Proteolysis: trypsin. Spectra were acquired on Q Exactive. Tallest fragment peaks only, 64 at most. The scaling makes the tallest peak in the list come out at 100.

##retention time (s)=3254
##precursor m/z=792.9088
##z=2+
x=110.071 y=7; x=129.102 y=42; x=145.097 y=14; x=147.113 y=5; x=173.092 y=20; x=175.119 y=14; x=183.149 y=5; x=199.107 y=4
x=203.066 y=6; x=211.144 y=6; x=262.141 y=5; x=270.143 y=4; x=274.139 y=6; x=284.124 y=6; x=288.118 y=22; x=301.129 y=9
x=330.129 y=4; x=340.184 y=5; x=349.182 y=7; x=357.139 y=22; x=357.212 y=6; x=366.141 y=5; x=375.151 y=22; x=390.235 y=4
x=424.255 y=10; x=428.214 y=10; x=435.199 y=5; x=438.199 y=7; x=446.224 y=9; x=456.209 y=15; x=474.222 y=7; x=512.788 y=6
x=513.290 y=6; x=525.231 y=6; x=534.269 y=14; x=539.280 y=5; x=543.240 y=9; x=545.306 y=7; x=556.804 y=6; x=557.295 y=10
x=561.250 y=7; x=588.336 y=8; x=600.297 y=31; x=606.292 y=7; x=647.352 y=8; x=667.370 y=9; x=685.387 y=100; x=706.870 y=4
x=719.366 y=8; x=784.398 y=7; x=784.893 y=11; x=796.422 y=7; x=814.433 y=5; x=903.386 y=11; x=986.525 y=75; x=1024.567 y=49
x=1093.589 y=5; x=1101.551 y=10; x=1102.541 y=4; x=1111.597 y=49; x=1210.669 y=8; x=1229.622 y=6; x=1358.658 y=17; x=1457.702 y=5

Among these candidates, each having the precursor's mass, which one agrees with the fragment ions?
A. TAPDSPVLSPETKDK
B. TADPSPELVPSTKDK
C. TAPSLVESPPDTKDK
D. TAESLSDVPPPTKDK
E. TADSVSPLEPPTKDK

E, sequence TADSVSPLEPPTKDK. Matching the b and y ions to the spectrum gives 6 for A, 6 for B, 6 for C, 7 for D and 16 for E.

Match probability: 99%
Assignments:
147.113 → y1
262.141 → y2
390.235 → y3
588.336 → y5
685.387 → y6
814.433 → y7
1024.567 → y9
512.788 → y9^2
1111.597 → y10
1210.669 → y11
706.870 → y13^2
173.092 → b2
288.118 → b3
375.151 → b4
474.222 → b5
561.250 → b6
129.102 → y1-18
667.370 → y6-18
796.422 → y7-18
1093.589 → y10-18
357.139 → b4-18
456.209 → b5-18
543.240 → b6-18
145.097 → a2
446.224 → a5
784.398 → precursor-17^2
183.149 → internal-PL-28
199.107 → internal-PT
203.066 → internal-DS
211.144 → internal-PL
274.139 → internal-SVS
424.255 → internal-PPTK
539.280 → internal-PPTKD
513.290 → y9^2 13C
Likely co-fragmented peptide: KVEQDPGLLQESSR, 2+, precursor 793.41. Ions: y1 175.119, y3 349.182, b3 357.212, b5 600.297, y6 719.366, y9 986.525, y10 1101.551, y12 1358.658